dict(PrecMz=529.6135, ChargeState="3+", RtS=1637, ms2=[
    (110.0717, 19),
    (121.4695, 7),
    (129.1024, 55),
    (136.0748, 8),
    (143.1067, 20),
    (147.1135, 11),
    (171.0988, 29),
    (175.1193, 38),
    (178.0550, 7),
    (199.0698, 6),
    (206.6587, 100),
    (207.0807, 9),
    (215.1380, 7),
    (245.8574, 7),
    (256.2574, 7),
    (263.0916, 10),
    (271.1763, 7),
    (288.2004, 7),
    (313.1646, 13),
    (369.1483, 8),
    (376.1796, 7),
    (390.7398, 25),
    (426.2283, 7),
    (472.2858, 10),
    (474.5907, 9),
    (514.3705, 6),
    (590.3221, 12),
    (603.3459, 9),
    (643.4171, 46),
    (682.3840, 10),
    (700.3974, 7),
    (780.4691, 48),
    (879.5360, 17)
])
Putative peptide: M(+15.99)SEESKVHELLLR
Posterior probability: 99%
Chemical formula: C67H115N19O23S | Calculated mass: 1585.8134 Da | Error: +3.3 ppm | Taxon: Pyrococcus furiosus | Observed mass: 1585.819 Da
Ion assignments:
- 110.0717: immonium H
- 175.1193: y1
- 207.0807: a2
- 271.1763: y2-NH3
- 288.2004: y2
- 390.7398: y6++
- 514.3705: y4
- 603.3459: y10-H2O++
- 643.4171: y5
- 780.4691: y6
- 879.5360: y7

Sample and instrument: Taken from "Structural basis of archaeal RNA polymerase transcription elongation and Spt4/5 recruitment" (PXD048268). The biological source of the sample is Pyrococcus furiosus. Sample details: strain: HisOnly; material: His-tag affinity eluate from cell lysate; genotype: plasmid expressing 6xHis-tag only; treatment: pulldown bait: His-tag only (control); time: 12 hours growth; medium: half-strength SME with yeast extract, peptone, pyruvate; setting: 95 °C, anaerobic. The proteins were cleaved with trypsin. Run on Q Exactive HF.